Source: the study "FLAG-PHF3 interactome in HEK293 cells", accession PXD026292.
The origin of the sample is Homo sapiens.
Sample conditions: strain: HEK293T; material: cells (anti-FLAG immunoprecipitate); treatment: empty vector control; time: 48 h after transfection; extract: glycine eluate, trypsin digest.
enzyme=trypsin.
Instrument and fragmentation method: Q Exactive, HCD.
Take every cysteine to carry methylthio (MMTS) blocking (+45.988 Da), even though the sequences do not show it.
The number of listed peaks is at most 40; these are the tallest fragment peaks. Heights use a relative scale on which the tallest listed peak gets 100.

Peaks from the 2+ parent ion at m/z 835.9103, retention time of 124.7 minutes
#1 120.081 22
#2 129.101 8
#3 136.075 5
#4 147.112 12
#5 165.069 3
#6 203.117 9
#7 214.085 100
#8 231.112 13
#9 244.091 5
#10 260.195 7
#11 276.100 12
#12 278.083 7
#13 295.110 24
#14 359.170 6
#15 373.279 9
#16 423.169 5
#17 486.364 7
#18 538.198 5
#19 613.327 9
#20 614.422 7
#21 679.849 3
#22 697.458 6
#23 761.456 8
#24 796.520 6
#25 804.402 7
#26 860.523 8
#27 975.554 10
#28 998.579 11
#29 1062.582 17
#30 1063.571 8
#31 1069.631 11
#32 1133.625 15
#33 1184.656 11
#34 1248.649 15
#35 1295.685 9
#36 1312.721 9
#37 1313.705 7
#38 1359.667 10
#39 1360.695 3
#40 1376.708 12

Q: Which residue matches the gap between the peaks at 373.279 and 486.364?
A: Gap 113.085: leucine or isoleucine (L/I), residue mass 113.084.

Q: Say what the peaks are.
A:
295.11,b2
120.08,Imm-F
1062.58,y9
1133.63,y10
1248.65,y11
231.11,b2-CH4SO
1376.71,y12
147.11,y1
276.10,int(M(+15.99)Q)
1184.66,y11-CH4SO
975.55,y8
1359.67,y12-NH3
373.28,y3
129.10,y1-H2O
761.46,y6
860.52,y7
260.20,y2
614.42,y5
486.36,y4
359.17,b3-CH4SO
697.46,y6-CH4SO
423.17,b3
538.20,b4
244.09,int(QD)
679.85,y12-H2O^2+

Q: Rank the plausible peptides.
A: FM(+15.99)QDASDVM(+15.99)QLLLK (0.99)

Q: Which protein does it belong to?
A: Importin-5 (IPO5, O00410), residues 573 to 586.

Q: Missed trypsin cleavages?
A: Zero missed sites.

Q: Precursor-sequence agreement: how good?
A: From the calculated m/z, 835.9100, an error of +0.3 ppm follows.